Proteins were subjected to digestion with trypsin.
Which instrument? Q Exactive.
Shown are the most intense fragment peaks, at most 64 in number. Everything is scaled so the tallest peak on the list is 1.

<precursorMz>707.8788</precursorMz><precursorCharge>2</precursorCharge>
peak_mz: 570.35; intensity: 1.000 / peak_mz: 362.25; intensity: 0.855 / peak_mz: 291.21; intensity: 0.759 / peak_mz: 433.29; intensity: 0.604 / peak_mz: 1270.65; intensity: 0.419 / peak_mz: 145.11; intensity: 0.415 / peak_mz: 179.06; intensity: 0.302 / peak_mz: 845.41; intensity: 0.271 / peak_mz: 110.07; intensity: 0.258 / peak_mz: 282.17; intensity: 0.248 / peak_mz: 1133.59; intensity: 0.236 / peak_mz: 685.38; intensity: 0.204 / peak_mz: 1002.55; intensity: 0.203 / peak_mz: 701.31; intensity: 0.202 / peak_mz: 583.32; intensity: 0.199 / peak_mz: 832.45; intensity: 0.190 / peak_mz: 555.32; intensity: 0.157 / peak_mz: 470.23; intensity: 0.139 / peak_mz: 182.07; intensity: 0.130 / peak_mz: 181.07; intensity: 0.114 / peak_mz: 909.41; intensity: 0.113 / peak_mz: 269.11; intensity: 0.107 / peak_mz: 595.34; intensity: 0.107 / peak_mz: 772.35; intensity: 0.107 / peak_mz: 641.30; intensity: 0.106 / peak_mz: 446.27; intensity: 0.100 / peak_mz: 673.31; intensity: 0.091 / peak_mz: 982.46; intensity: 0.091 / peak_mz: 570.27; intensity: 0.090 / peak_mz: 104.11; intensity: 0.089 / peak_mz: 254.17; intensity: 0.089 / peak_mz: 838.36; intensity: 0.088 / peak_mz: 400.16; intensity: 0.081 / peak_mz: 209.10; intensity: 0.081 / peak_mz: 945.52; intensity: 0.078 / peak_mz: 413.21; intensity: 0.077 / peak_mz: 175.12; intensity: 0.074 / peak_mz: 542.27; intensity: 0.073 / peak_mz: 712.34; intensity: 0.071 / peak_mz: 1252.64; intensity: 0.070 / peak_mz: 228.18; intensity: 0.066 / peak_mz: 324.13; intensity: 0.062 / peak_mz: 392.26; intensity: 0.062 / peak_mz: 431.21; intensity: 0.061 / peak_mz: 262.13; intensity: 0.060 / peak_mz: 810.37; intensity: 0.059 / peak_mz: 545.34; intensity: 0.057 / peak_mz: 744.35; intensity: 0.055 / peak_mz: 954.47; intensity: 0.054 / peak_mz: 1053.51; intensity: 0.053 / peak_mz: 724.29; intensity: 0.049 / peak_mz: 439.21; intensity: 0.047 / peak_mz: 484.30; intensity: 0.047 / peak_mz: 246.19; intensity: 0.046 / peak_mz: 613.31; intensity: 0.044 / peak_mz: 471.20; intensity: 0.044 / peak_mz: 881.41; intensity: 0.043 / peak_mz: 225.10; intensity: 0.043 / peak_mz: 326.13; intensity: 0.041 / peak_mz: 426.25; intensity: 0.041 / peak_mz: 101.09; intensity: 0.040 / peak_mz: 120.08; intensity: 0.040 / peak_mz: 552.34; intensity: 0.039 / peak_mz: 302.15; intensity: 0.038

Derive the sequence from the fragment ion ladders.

A neutral mass of 1413.743 Da follows from the precursor at m/z 707.8788 with charge 2+.

y-ion series, C-terminus onward, starting at 19.018 (water plus a proton):
y1 291.21: +272.19 = K(+144.10)
y2 362.25: +71.04 = A
y3 433.29: +71.04 = A
y4 570.35: +137.06 = H
y5 685.38: +115.03 = D
y6 832.45: +147.07 = F
y7 945.52: +113.07 = L/I
y8 1002.55: +57.03 = G
y9 1133.59: +131.04 = M
Gap between the last y ion and the whole peptide (MH+): 281.16 = H with the terminal +144.10

Reading the b ions from the N-terminus, with a proton (1.007) as the start:
b1 282.17: +281.16 = H with the terminal +144.10
b2 413.21: +131.04 = M
b3 470.23: +57.02 = G
b4 583.32: +113.09 = L/I
b6 845.41: +262.09 = a gap that fits D + F, or M + M (order open)
b7 982.46: +137.05 = H
b8 1053.51: +71.05 = A
From the last b ion to the whole peptide (MH+ - H2O): 343.23 = a gap that fits A + K(+144.10) (order open)

Result: (itraq4)-HMGLFDHAAK(itraq4), 1413.743 Da (calculated). The mass differences alone cannot distinguish L from I.

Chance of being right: 0.99
Peaks accounted for: 291.21 y_1; 362.25 y_2; 433.29 y_3; 570.35 y_4; 685.38 y_5; 832.45 y_6; 945.52 y_7; 1002.55 y_8; 1133.59 y_9; 282.17 b_1; 413.21 b_2; 470.23 b_3; 583.32 b_4; 845.41 b_6; 982.46 b_7; 1053.51 b_8; 552.34 y_4-18; 254.17 a_1; 555.32 a_4; 954.47 a_7; 209.10 internal-HA; 302.15 internal-MGL; 324.13 internal-DHA; 400.16 internal-FDH; 471.20 internal-FDHA; 110.07 immonium H; 120.08 immonium F; 145.11 cleaved tag